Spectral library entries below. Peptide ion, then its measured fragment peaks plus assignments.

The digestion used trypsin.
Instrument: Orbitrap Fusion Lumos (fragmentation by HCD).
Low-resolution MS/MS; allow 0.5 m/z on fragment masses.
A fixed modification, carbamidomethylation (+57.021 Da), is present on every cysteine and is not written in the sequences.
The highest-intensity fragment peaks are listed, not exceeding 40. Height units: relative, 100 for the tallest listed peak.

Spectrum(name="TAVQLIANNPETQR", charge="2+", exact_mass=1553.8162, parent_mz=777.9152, peakList=[
    (1284.73, 12, "y11 M+1"),
    (1283.75, 22, "y11"),
    (1266.70, 8, "y11-NH3"),
    (1156.73, 25, "y10 M+1"),
    (1155.73, 45, "y10"),
    (1043.53, 36, "y9 M+1"),
    (1042.58, 80, "y9"),
    (1025.55, 7, "y9-NH3"),
    (930.50, 37, "y8 M+1"),
    (929.55, 100, "y8"),
    (912.54, 8, "y8-NH3"),
    (859.47, 13, "y7 M+1"),
    (858.49, 40, "y7"),
    (841.53, 4, "y7-NH3"),
    (745.47, 5, "y6 M+1"),
    (744.48, 16, "y6"),
    (633.62, 9, "y11-H2O(2+)"),
    (631.39, 8, "y5 M+1"),
    (630.41, 34, "y5"),
    (626.46, 4, "b6"),
    (613.38, 5, "y5-NH3"),
    (513.39, 18, "b5"),
    (496.39, 5),
    (495.38, 7, "b5-H2O"),
    (485.42, 6, "a5"),
    (468.36, 5),
    (414.32, 5),
    (404.31, 9, "y3"),
    (400.31, 15, "b4"),
    (397.29, 5),
    (355.34, 5),
    (341.26, 7),
    (299.25, 6),
    (289.28, 4),
    (272.23, 11, "b3"),
    (242.18, 6),
    (228.21, 16),
    (227.22, 5),
    (214.22, 5),
    (173.13, 16, "b2")
])
Estimated confidence: confident

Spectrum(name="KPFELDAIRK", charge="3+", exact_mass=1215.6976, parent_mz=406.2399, peakList=[
    (991.62, 11, "y8"),
    (844.54, 14, "y7"),
    (715.49, 15),
    (714.46, 18),
    (713.41, 45),
    (602.40, 16, "y5"),
    (600.40, 41),
    (599.40, 88),
    (582.35, 13),
    (544.65, 11, "y9(2+)"),
    (543.37, 17),
    (502.36, 37, "b4"),
    (487.37, 16, "y4"),
    (431.30, 40),
    (430.31, 99),
    (396.37, 13),
    (388.33, 21),
    (381.29, 15),
    (353.30, 22),
    (318.23, 17),
    (303.20, 12),
    (302.09, 15, "y5(2+)"),
    (300.39, 100),
    (293.16, 14),
    (291.28, 14),
    (284.20, 11),
    (277.19, 16),
    (268.21, 37),
    (265.14, 42),
    (249.16, 36),
    (247.16, 10),
    (244.24, 18, "y4(2+)"),
    (232.20, 14),
    (217.15, 13),
    (213.17, 17),
    (204.19, 35),
    (186.11, 14),
    (185.19, 50),
    (169.12, 12),
    (155.05, 19)
])
Estimated confidence: confident